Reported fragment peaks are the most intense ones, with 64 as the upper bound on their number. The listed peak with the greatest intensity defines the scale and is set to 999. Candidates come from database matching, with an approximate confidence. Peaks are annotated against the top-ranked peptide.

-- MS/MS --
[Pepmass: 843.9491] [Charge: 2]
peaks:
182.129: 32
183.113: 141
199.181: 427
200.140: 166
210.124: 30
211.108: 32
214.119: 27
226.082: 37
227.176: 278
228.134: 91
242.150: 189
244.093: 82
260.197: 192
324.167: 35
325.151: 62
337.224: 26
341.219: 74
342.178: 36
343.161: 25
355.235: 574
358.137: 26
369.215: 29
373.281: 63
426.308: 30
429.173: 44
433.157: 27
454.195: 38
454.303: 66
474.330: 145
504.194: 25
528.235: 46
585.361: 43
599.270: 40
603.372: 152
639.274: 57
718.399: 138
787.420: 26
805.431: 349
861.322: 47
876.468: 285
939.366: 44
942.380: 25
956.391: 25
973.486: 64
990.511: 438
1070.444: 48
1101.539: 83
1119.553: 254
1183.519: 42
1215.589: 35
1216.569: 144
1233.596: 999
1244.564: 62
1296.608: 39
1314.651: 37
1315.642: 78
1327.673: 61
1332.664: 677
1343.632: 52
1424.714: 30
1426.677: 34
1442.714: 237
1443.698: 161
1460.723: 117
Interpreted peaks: 260.197 = y2 +LK, 373.281 = y3 +I, 474.330 = y4 +T, 603.372 = y5 +E, 718.399 = y6 +D, 805.431 = y7 +S, 876.468 = y8 +A, 990.511 = y9 +N, 1119.553 = y10 +E, 1233.596 = y11 +N, 1332.664 = y12 +V, 1460.723 = y13 +Q, 227.176 = b2 +LL, 355.235 = b3 +Q, 454.303 = b4 +V, 585.361 = y5-H2O, 973.486 = y9-NH3, 1101.539 = y10-H2O, 1215.589 = y11-H2O, 1216.569 = y11-NH3, 1314.651 = y12-H2O, 1315.642 = y12-NH3, 1442.714 = y13-H2O, 1443.698 = y13-NH3, 337.224 = b3-H2O, 1296.608 = b12-H2O, 199.181 = a2, 426.308 = a4, 200.140 = int QV-CO, 214.119 = int VN, 226.082 = int NE-H2O, 228.134 = int QV, 242.150 = int LQ, 244.093 = int NE, 325.151 = int VNE-H2O, 341.219 = int LQV, 342.178 = int QVN, 343.161 = int VNE, 358.137 = int NEN, 429.173 = int NENA, 433.157 = int SDET
Sequence: LLQVNENASDETILK [0.99]
Modifications: none | Monoisotopic mass: 1685.8836 Da | Precursor mass error: +0.0 ppm | Matched intensity: 88% | Protein match: Ubiquitin carboxyl-terminal hydrolase 2 (UBP2, Q01476) | Residues: 665-679 | Organism: Saccharomyces cerevisiae | Observed mass: 1685.884 Da | Order not fixed by the main ion series: L14-K15

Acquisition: Sample organism: Saccharomyces cerevisiae. Strep-Tactin affinity pull-down eluates reduced (TCEP), alkylated (IAA), S-trap tryptic digestion, OASIS desalting; nano-LC C18 (50 cm) 90 min gradient, data-dependent HCD on Orbitrap Fusion Lumos. Digest: trypsin. Measured on Orbitrap Fusion Lumos. Peaks come from MaxQuant's processed lists, in which most multiply charged fragments are given as 1+.